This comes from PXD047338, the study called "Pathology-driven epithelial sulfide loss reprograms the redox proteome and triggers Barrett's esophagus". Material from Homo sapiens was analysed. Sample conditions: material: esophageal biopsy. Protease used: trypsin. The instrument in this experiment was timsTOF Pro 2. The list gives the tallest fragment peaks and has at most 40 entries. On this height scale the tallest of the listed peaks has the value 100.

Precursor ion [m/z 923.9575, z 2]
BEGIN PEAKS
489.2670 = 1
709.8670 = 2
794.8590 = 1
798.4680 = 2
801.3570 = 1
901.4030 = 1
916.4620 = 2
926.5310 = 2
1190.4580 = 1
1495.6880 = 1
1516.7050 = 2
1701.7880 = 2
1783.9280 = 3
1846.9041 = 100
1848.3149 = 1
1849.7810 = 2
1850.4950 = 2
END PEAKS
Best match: AVEEEDKM[Oxidation]TPEQLAIK [90%]
Mods: oxidation on M8 | Elemental formula: C78H131N19O30S | Theoretical neutral mass: 1845.9030 Da | Precursor error: -1.4 ppm | Share of listed intensity explained: 85% | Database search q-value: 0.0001 | Protein: 26S proteasome non-ATPase regulatory subunit 14 (PSMD14, O00487) | Taxon: Homo sapiens | Measured neutral mass: 1845.900 Da | Order taken from the database: A1-E4, E5-K7, M8-T9, P10-L13, A14-K16
What each peak is:
* 709.8670 = y12(2+)
* 798.4680 = y7
* 801.3570 = b7
* 1516.7050 = b13
* 1846.9041 = p